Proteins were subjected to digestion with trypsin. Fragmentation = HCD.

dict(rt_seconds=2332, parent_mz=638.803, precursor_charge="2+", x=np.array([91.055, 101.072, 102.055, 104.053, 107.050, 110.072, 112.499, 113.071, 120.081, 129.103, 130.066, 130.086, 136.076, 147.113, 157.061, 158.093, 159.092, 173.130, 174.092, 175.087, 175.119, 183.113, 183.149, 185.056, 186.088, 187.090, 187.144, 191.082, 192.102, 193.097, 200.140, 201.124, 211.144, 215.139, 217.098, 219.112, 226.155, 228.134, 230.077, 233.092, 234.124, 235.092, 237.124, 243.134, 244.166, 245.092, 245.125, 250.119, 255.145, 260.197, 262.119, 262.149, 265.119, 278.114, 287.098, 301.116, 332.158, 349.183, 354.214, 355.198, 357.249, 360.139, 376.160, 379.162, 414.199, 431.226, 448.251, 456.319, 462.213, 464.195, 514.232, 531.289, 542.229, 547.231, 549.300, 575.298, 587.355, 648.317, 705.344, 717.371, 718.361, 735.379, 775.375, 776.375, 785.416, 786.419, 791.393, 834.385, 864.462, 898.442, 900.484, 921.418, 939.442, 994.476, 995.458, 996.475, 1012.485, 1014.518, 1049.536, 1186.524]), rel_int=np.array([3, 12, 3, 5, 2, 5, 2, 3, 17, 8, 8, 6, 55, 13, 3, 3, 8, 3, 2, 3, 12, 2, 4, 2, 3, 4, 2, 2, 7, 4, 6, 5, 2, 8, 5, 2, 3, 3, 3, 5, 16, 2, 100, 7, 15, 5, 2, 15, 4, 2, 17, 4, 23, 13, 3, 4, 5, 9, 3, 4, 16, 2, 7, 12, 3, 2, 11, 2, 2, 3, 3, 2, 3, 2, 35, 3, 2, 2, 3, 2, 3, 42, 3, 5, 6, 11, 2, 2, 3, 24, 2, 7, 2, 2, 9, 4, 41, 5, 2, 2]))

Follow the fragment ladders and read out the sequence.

With a charge of 2+, the precursor at m/z 638.803 amounts to 1275.591 Da as a neutral molecule.

y ions: C-terminus first, starting mass water plus a proton (19.018):
y1 175.119: +156.101 = R
y2 262.149: +87.030 = S
y3 349.183: +87.034 = S
y4 448.251: +99.068 = V
y5 549.300: +101.049 = T
y6 735.379: +186.079 = W
y7 898.442: +163.063 = Y
y8 1012.485: +114.043 = N
From: last y ion; to: whole peptide (MH+); difference: 264.11 = a gap, perhaps T + Y

From the N-terminus, the b series, with one proton (1.007) as its origin:
b2 265.119: +264.112 = a gap, perhaps T + Y
b3 379.162: +114.043 = N
b4 542.229: +163.067 = Y

Result: [264.112 Da]NYWTVSSR, incomplete where a mass is shown.

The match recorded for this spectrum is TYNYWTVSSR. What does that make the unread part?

264.112 Da is TY, whose residues add up to 264.111.
Whole peptide: calculated 1275.588 Da, measured 1275.591.

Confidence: firm
Matched peaks: 175.119 [y1], 262.149 [y2], 349.183 [y3], 448.251 [y4], 549.300 [y5], 735.379 [y6], 898.442 [y7], 1012.485 [y8], 265.119 [b2], 379.162 [b3], 542.229 [b4], 158.093 [y1-NH3], 245.125 [y2-NH3], 332.158 [y3-NH3], 431.226 [y4-NH3], 531.289 [y5-H2O], 717.371 [y6-H2O], 994.476 [y8-H2O], 995.458 [y8-NH3], 237.124 [a2], 514.232 [a4], 173.130 [TV-CO internal], 183.113 [TV-H2O internal], 201.124 [TV internal], 250.119 [YN-CO internal], 278.114 [YN internal], 464.195 [NYW internal], 136.076 [Y immonium], 159.092 [W immonium]